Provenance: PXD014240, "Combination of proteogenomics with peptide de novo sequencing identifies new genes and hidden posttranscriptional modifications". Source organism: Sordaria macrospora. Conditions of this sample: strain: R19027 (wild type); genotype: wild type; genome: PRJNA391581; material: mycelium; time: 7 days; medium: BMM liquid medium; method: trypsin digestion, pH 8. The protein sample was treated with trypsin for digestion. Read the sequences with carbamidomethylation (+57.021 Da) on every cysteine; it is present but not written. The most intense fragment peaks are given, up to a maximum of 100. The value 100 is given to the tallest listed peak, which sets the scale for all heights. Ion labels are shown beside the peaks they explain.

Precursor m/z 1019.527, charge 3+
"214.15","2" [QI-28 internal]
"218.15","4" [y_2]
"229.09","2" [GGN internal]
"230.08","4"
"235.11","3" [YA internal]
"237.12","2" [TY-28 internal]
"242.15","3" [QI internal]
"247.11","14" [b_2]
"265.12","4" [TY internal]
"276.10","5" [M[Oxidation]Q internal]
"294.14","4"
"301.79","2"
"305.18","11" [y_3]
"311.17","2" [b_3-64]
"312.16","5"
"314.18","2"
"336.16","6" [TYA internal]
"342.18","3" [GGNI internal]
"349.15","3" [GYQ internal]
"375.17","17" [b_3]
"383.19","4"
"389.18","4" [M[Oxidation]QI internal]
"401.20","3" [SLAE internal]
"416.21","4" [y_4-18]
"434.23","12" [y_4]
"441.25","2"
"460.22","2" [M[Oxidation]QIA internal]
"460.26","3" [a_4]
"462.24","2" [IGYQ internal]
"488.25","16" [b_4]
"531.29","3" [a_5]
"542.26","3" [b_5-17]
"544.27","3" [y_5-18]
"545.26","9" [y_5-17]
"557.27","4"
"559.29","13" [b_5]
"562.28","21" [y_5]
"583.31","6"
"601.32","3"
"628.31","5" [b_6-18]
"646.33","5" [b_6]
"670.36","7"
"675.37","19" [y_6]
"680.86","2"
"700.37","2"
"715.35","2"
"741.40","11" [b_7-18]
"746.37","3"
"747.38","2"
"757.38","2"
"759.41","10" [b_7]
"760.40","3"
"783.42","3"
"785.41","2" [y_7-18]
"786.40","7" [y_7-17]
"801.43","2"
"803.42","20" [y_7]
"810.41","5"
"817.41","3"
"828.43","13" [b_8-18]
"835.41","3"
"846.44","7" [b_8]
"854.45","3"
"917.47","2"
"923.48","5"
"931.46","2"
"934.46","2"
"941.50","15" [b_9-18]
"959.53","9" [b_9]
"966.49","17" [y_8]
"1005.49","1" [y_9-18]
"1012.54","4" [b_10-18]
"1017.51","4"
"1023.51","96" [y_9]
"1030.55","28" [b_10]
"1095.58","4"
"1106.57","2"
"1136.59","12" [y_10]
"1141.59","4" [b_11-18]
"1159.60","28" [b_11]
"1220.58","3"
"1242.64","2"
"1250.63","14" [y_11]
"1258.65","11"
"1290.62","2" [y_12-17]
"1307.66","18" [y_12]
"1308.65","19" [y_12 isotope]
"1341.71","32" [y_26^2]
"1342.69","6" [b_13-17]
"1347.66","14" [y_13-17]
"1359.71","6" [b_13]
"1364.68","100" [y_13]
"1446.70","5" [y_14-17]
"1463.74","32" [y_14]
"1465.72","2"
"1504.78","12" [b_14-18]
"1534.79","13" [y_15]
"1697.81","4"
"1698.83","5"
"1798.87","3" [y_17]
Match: VM[Oxidation]QIASLSLAEVTYAVGGNIGYQIQESAK
Estimated probability: 99%
Modified residues: oxidation on M2
Elemental formula: C134H218N34O45S
Bonds covered: 26 of 28
Taxon: Sordaria macrospora